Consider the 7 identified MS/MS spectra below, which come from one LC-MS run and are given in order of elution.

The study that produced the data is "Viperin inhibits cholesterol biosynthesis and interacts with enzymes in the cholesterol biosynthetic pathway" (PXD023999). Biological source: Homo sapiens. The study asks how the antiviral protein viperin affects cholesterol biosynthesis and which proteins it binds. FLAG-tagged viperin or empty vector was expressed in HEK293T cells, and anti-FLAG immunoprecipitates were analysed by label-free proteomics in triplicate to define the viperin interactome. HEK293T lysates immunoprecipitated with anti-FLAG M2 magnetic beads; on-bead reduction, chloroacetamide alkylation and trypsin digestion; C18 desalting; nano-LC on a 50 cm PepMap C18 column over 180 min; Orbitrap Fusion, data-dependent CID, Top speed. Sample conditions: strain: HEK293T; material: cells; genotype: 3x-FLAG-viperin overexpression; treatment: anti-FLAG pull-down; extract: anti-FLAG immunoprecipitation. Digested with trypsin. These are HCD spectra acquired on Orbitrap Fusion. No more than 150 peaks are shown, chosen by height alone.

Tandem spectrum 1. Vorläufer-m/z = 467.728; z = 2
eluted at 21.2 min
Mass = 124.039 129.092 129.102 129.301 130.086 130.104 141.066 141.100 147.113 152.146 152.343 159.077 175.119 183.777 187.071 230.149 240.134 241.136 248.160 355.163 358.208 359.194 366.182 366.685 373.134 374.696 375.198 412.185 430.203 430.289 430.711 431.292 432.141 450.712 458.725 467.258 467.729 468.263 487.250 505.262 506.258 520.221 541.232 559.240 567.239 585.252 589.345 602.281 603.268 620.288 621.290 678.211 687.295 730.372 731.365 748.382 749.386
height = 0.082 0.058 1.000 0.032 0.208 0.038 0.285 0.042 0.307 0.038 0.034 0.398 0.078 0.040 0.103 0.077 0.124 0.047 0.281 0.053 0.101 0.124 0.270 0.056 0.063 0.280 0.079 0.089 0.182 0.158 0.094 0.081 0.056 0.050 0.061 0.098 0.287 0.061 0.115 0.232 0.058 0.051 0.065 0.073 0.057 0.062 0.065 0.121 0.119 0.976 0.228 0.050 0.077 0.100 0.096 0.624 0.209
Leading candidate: GEKDEQTK
Estimated confidence: secure
PTMs: none
Molecular formula: C37H63N11O17
Residues whose order the peaks leave open: G1-E2
Annotation: 129.102 (y1-H2O) | 130.086 (y1-NH3) | 130.104 (y1-H2O M+1) | 147.113 (y1) | 159.077 (a2) | 187.071 (b2) | 230.149 (y2-H2O) | 248.160 (y2) | 358.208 (y3-H2O) | 359.194 (y3-NH3) | 366.182 (y6-NH3(2+)) | 366.685 (y6-NH3(2+) M+1) | 373.134 (internal DEQ) | 374.696 (y6(2+)) | 375.198 (y6(2+) M+1) | 412.185 (b4-H2O) | 458.725 (precursor-H2O(2+)) | 467.729 (precursor(2+)) | 487.250 (y4-H2O) | 505.262 (y4) | 559.240 (b5) | 602.281 (y5-H2O) | 603.268 (y5-NH3) | 620.288 (y5) | 621.290 (y5 M+1) | 687.295 (b6) | 730.372 (y6-H2O) | 731.365 (y6-NH3) | 748.382 (y6) | 749.386 (y6 M+1)

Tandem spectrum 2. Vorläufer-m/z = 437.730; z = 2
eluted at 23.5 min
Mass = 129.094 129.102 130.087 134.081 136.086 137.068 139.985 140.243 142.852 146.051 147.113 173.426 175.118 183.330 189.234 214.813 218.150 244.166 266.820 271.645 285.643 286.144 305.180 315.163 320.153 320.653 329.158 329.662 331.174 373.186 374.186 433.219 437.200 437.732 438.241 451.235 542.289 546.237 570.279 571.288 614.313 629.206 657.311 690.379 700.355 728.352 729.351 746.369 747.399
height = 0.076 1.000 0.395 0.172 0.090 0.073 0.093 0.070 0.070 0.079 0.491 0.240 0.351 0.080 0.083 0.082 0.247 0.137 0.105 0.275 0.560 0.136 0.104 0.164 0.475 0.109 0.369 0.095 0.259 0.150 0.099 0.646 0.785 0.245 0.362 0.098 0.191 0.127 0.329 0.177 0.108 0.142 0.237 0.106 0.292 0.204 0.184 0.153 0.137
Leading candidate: RFEHSAK
Estimated confidence: probable
PTMs: none
Molecular formula: C38H59N13O11
Residues whose order the peaks leave open: R1-E3
Annotation: 129.102 (y1-H2O) | 130.087 (y1-NH3) | 147.113 (y1) | 218.150 (y2) | 285.643 (b4(2+)) | 286.144 (b4(2+) M+1) | 305.180 (y3) | 320.153 (b5-H2O(2+)) | 320.653 (b5-H2O(2+) M+1) | 329.158 (b5(2+)) | 329.662 (b5(2+) M+1) | 433.219 (b3) | 437.732 (precursor(2+)) | 570.279 (b4) | 657.311 (b5) | 700.355 (a6) | 728.352 (b6) | 729.351 (b6 M+1)

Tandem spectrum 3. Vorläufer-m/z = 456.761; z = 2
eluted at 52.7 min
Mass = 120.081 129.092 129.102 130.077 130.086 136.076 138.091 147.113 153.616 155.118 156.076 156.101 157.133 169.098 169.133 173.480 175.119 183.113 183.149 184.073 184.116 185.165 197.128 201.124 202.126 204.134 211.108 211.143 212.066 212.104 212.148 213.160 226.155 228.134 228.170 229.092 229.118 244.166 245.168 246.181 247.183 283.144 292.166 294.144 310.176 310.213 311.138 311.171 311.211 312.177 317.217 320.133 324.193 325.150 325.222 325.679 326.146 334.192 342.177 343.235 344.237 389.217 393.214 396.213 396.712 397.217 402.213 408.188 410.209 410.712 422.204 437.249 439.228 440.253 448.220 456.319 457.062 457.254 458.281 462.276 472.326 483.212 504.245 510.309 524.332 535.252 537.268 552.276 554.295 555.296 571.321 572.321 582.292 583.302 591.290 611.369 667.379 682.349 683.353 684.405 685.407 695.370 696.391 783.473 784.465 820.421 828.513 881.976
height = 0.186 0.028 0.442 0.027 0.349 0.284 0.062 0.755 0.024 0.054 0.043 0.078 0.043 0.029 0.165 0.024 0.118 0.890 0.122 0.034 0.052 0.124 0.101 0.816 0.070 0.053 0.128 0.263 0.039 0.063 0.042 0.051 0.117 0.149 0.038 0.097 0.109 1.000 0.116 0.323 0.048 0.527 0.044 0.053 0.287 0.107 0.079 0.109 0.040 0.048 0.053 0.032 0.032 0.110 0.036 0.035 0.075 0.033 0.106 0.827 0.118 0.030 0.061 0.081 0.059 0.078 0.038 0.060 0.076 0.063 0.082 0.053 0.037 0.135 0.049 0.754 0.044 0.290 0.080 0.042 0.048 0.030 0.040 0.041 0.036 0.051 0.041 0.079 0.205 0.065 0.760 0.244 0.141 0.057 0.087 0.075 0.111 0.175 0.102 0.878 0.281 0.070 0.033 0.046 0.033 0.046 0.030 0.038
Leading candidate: EVLNNPVK
Estimated confidence: secure
PTMs: none
Molecular formula: C40H69N11O13
Residues whose order the peaks leave open: none
Annotation: 129.102 (y1-H2O) | 130.086 (y1-NH3) | 147.113 (y1) | 169.133 (internal PV-CO) | 185.165 (internal VL-CO) | 197.128 (internal PV) | 201.124 (a2) | 202.126 (a2 M+1) | 211.108 (b2-H2O) | 212.104 (internal NP) | 213.160 (internal VL) | 228.134 (internal LN) | 228.170 (y2-H2O) | 229.092 (internal NN) | 229.118 (b2) | 246.181 (y2) | 247.183 (y2 M+1) | 311.171 (internal NPV) | 312.177 (internal NPV M+1) | 324.193 (b3-H2O) | 325.222 (y3-H2O) | 326.146 (internal NNP) | 334.192 (y6-NH3(2+)) | 342.177 (internal LNN) | 343.235 (y3) | 344.237 (y3 M+1) | 439.228 (internal LNNP) | 440.253 (y4-NH3) | 552.276 (b5-H2O) | 554.295 (y5-NH3) | 555.296 (y5-NH3 M+1) | 571.321 (y5) | 572.321 (y5 M+1) | 667.379 (y6-NH3) | 684.405 (y6) | 685.407 (y6 M+1) | 783.473 (y7)

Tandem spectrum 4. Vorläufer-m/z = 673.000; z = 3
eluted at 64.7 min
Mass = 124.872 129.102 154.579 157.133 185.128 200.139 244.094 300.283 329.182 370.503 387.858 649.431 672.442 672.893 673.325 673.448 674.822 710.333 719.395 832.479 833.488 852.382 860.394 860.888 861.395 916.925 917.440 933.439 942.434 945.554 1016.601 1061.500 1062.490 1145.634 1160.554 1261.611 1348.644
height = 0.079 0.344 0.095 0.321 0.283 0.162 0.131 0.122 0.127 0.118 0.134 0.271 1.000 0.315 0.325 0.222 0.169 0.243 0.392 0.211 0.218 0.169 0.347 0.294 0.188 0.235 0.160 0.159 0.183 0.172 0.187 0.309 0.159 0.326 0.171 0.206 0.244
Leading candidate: IALGNEASTVQEEEQDRK
Estimated confidence: probable
PTMs: none
Molecular formula: C82H137N25O34
Residues whose order the peaks leave open: I1-A2, G4-E6, E12-K18
Annotation: 129.102 (y1-H2O) | 157.133 (a2) | 185.128 (b2) | 244.094 (internal NE) | 329.182 (internal TVQ) | 674.822 (y11(2+)) | 710.333 (y12(2+)) | 860.394 (y15(2+)) | 916.925 (y16(2+)) | 933.439 (y7) | 1061.500 (y8) | 1160.554 (y9) | 1261.611 (y10) | 1348.644 (y11)

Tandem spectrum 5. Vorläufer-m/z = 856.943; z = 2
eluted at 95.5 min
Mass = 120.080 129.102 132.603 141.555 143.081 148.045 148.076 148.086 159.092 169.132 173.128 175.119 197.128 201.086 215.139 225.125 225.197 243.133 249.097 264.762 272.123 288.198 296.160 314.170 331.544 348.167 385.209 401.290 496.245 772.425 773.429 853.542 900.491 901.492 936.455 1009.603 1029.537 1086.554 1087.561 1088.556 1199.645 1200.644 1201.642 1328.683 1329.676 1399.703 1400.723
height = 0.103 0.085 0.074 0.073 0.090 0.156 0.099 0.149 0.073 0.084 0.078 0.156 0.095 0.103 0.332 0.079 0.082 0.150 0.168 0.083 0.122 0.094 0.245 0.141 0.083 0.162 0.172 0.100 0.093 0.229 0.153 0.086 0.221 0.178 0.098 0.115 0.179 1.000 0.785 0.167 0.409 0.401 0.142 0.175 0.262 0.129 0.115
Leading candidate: EIAAELGEQNQELIR
Estimated confidence: secure
PTMs: none
Molecular formula: C72H121N21O27
Residues whose order the peaks leave open: E1-I2, N10-E12
Annotation: 143.081 (internal AA) | 175.119 (y1) | 201.086 (internal AE) | 215.139 (a2) | 225.125 (b2-H2O) | 243.133 (b2) | 272.123 (internal AAE) | 288.198 (y2) | 296.160 (b3-H2O) | 314.170 (b3) | 385.209 (b4) | 401.290 (y3) | 496.245 (b5-H2O) | 772.425 (y6) | 773.429 (y6 M+1) | 900.491 (y7) | 901.492 (y7 M+1) | 1029.537 (y8) | 1086.554 (y9) | 1087.561 (y9 M+1) | 1088.556 (y9 M+2) | 1199.645 (y10) | 1200.644 (y10 M+1) | 1201.642 (y10 M+2) | 1328.683 (y11) | 1329.676 (y11 M+1) | 1399.703 (y12)

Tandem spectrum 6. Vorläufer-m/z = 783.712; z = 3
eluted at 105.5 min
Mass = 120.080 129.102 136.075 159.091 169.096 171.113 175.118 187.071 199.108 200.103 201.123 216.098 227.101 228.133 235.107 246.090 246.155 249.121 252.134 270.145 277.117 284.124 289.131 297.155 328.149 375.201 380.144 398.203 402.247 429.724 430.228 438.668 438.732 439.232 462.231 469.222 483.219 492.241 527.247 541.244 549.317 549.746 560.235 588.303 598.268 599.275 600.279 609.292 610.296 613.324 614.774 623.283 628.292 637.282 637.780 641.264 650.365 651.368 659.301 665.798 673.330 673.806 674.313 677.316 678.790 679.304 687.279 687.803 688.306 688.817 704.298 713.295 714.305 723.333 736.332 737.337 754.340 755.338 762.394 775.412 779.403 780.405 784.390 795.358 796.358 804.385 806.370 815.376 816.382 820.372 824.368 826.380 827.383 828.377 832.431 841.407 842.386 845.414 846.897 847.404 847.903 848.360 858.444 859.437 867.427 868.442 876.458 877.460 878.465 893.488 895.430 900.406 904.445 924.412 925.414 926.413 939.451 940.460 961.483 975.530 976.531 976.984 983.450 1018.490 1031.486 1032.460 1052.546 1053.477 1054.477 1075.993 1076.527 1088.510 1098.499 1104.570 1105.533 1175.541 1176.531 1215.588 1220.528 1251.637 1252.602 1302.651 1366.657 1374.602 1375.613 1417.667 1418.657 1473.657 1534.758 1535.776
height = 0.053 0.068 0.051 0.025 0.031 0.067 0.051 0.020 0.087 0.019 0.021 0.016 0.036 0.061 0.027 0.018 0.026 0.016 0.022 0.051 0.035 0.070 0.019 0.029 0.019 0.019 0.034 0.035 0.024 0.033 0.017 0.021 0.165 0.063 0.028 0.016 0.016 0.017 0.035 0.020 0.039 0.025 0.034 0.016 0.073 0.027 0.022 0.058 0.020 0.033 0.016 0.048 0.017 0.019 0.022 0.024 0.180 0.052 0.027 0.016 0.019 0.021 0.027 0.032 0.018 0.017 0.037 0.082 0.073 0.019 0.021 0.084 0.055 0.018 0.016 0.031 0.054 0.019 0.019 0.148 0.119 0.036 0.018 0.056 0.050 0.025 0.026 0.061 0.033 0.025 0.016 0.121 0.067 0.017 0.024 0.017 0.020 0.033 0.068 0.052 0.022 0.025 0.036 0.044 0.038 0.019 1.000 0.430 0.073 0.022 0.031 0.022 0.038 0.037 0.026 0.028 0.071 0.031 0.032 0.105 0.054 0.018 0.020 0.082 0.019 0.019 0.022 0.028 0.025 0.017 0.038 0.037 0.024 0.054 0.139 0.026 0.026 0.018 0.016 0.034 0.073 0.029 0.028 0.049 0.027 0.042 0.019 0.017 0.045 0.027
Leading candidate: TPAQEC[+57.0215]KPADFEVPETFLNR
Estimated confidence: secure
PTMs: carbamidomethylation on C6
Molecular formula: C103H157N27O34S
Residues whose order the peaks leave open: T1-P2, P8-A9, L18-N19
Annotation: 120.080 (imm. F) | 169.096 (internal PA) | 171.113 (a2) | 175.118 (y1) | 187.071 (internal AD) | 199.108 (b2) | 200.103 (internal AQ) | 227.101 (internal PE) | 228.133 (internal LN) | 249.121 (internal TF) | 252.134 (b3-H2O) | 270.145 (b3) | 277.117 (internal FE) | 284.124 (internal PAD) | 289.131 (internal C[+57.0215]K) | 297.155 (internal PAQ) | 328.149 (internal PET) | 398.203 (b4) | 402.247 (y3) | 429.724 (y7-H2O(2+)) | 430.228 (y7-H2O(2+) M+1) | 438.732 (y7(2+)) | 439.232 (y7(2+) M+1) | 492.241 (b9(2+)) | 527.247 (b5) | 541.244 (b10-NH3(2+)) | 549.317 (y4) | 549.746 (b10(2+)) | 560.235 (internal PADFE) | 588.303 (internal PETFL) | 614.774 (b11-NH3(2+)) | 623.283 (b11(2+)) | 650.365 (y5) | 651.368 (y5 M+1) | 659.301 (internal PADFEV) | 678.790 (b12-H2O(2+)) | 687.279 (b6) | 687.803 (b12(2+)) | 688.306 (b12(2+) M+1) | 737.337 (b13(2+)) | 779.403 (y6) | 780.405 (y6 M+1) | 815.376 (b7) | 816.382 (b7 M+1) | 858.444 (y7-H2O) | 859.437 (y7-NH3) | 876.458 (y7) | 877.460 (y7 M+1) | 878.465 (y7 M+2) | 975.530 (y8) | 976.531 (y8 M+1) | 983.450 (b9) | 1031.486 (y17-H2O(2+)) | 1098.499 (b10) | 1104.570 (y9) | 1251.637 (y10) | 1366.657 (y11) | 1374.602 (b12) | 1375.613 (b12 M+1) | 1473.657 (b13) | 1534.758 (y13)
Probable co-eluting peptide: AFVHWYVGEGM[+15.9949]EEGEFSEAR (3+, m/z 782.68): 246.155 (y2) | 375.201 (y3) | 462.231 (y4) | 804.385 (b6) | 924.412 (y8)

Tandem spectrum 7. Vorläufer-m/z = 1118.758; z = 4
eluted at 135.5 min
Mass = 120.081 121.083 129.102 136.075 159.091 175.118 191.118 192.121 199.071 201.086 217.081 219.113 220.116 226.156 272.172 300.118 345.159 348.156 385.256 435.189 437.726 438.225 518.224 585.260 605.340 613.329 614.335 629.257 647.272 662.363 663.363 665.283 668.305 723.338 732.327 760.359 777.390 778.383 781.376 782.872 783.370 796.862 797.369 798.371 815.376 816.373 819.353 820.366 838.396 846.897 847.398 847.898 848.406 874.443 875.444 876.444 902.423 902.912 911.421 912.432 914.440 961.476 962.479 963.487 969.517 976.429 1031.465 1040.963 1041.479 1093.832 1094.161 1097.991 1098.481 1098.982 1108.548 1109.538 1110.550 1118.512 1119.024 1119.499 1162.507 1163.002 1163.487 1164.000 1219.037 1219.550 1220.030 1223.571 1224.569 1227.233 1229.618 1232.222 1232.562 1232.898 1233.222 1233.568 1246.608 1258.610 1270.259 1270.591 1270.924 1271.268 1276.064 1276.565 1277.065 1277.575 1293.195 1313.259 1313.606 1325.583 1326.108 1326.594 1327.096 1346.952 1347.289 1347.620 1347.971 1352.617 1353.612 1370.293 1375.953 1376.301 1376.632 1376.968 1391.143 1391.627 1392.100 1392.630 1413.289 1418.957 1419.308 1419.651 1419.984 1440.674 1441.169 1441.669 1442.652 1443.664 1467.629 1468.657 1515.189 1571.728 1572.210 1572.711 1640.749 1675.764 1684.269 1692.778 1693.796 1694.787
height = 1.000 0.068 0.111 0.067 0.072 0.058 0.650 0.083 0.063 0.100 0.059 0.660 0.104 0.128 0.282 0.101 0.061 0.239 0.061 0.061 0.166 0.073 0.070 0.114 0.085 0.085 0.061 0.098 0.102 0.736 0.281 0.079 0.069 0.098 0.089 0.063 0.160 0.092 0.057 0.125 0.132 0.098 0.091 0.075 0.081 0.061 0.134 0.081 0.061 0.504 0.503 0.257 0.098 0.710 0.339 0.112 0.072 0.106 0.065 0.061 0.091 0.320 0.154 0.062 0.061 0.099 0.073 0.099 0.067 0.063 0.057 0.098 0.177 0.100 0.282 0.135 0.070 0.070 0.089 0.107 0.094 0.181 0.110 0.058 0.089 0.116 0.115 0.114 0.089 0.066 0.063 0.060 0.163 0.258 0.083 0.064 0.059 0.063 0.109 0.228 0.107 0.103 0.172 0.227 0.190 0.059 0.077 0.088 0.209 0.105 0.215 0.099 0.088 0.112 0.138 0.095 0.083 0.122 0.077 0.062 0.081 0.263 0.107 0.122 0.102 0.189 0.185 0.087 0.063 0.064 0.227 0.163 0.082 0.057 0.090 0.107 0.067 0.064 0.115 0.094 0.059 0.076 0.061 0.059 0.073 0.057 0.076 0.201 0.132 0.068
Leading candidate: FAESTEISELSHNFVMVNLEDEEEPKDEDFSPDGGYIPR
Estimated confidence: secure
PTMs: none
Molecular formula: C195H287N47O72S
Residues whose order the peaks leave open: F1-A2, T5-E6, S8-N13, V15-M16, D21-E23, P25-K26, G35-Y36
Annotation: 120.081 (imm. F) | 121.083 (imm. F M+1) | 136.075 (imm. Y) | 175.118 (y1) | 191.118 (a2) | 192.121 (a2 M+1) | 199.071 (internal ES-H2O) | 201.086 (internal AE) | 217.081 (internal ES) | 219.113 (b2) | 220.116 (b2 M+1) | 226.156 (internal PK) | 272.172 (y2) | 300.118 (internal SPD) | 345.159 (internal MVN) | 348.156 (b3) | 385.256 (y3) | 435.189 (b4) | 437.726 (y8(2+)) | 438.225 (y8(2+) M+1) | 518.224 (b5-H2O) | 605.340 (y5) | 647.272 (b6-H2O) | 662.363 (y6) | 663.363 (y6 M+1) | 665.283 (b6) | 668.305 (y12-NH3(2+)) | 723.338 (b13(2+)) | 732.327 (y19(3+)) | 760.359 (b7-H2O) | 777.390 (y7) | 796.862 (b14(2+)) | 797.369 (b14(2+) M+1) | 846.897 (y15(2+)) | 847.398 (y15(2+) M+1) | 847.898 (y15(2+) M+2) | 848.406 (y15(2+) M+3) | 874.443 (y8) | 875.444 (y8 M+1) | 876.444 (y8 M+2) | 902.423 (y16-H2O(2+)) | 902.912 (b16-H2O(2+)) | 911.421 (y16(2+)) | 961.476 (y9) | 962.479 (y9 M+1) | 963.487 (y9 M+2) | 976.429 (b9-H2O) | 1031.465 (y18-H2O(2+)) | 1097.991 (y19(2+)) | 1108.548 (y10) | 1162.507 (y20(2+)) | 1163.002 (y20(2+) M+1) | 1219.037 (y21(2+)) | 1219.550 (y21(2+) M+1) | 1223.571 (y11) | 1224.569 (y11 M+1) | 1232.222 (y32(3+)) | 1232.562 (b32(3+)) | 1232.898 (b32(3+) M+1) | 1233.222 (b32(3+) M+2) | 1276.064 (y22(2+)) | 1276.565 (y22(2+) M+1) | 1277.065 (y22(2+) M+2) | 1277.575 (y22(2+) M+3) | 1325.583 (y23(2+)) | 1326.108 (b23(2+)) | 1352.617 (y12) | 1353.612 (y12 M+1) | 1467.629 (y13) | 1675.764 (y15-NH3) | 1692.778 (y15)